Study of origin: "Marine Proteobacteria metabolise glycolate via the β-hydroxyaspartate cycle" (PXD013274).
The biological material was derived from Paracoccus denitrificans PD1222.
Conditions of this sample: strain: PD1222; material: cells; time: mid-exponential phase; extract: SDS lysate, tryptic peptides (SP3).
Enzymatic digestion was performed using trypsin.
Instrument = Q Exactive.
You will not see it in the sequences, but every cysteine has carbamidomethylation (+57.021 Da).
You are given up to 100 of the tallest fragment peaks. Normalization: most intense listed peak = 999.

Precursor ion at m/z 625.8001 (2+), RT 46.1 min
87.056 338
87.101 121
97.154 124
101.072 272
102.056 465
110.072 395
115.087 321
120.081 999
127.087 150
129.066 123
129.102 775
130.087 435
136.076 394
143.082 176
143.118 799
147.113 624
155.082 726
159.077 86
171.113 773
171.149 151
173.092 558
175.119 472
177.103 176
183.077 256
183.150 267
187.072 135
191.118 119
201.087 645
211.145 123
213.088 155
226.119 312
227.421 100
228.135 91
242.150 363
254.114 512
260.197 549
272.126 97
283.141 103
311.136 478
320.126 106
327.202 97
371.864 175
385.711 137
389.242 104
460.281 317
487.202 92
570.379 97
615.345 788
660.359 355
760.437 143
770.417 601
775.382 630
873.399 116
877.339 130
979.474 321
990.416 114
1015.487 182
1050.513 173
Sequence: EAAGFDAEAEIK
Est. probability: 99%
PTMs: none | Chemical formula: C54H83N13O21 | Monoisotopic mass: 1249.5826 Da | Mass error: +2.4 ppm | Matched intensity: 52% | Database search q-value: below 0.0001 | Species: Paracoccus denitrificans | Observed mass: 1249.586 Da
Peak identities: 147.11 (y1), 260.20 (y2), 389.24 (y3), 460.28 (y4), 660.36 (y6), 775.38 (y7), 979.47 (y9), 1050.51 (y10), 201.09 (b2), 272.13 (b3), 129.10 (y1-H2O), 130.09 (y1-NH3), 183.08 (b2-H2O), 254.11 (b3-H2O), 311.14 (b4-H2O), 102.06 (a1), 173.09 (a2), 101.07 (internal AG-CO), 115.09 (internal AA-CO), 129.07 (internal AG), 143.08 (internal AA), 159.08 (internal DA-CO), 187.07 (internal DA), 320.13 (internal GFD), 120.08 (imm(F))